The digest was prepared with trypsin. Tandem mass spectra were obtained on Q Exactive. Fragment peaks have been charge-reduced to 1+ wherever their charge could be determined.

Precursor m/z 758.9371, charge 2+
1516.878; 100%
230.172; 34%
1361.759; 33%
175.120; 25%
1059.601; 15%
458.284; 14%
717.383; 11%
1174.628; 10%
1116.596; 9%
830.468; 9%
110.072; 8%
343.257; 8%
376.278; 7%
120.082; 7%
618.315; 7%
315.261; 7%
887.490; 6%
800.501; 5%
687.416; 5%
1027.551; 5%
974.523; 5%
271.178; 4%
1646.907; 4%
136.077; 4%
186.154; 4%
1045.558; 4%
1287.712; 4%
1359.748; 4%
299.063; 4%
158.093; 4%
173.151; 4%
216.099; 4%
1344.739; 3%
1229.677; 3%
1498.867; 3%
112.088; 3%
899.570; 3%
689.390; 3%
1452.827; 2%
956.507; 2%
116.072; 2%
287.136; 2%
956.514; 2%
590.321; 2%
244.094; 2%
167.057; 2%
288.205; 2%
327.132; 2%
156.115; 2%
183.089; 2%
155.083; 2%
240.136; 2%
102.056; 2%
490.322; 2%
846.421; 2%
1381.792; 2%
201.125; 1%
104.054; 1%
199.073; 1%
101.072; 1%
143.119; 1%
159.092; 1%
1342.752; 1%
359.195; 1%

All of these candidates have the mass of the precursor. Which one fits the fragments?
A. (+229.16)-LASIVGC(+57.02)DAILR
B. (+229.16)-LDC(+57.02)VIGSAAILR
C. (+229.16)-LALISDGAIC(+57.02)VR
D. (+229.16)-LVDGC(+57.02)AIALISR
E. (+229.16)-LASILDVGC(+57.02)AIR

Best fit: B
Matched ions (b and y): 8 for A, 18 for B, 4 for C, 4 for D and 6 for E.

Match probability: 0.99
Fragment annotation: 112.088 [Imm-R-17] | 158.093 [y1-17] | 175.120 [y1] | 216.099 [int. GSA] | 230.172 [tag ion] | 271.178 [y2-17] | 287.136 [int. GSAA] | 288.205 [y2] | 315.261 [a1] | 343.257 [b1] | 458.284 [b2] | 590.321 [a3] | 618.315 [b3] | 687.416 [y7] | 689.390 [a4] | 717.383 [b4] | 800.501 [y8] | 830.468 [b5] | 887.490 [b6] | 899.570 [y9] | 956.507 [b7-18] | 974.523 [b7] | 1027.551 [b8-18] | 1045.558 [b8] | 1059.601 [y10] | 1116.596 [b9] | 1174.628 [y11] | 1229.677 [b10] | 1342.752 [b11] | 1516.878 [precursor]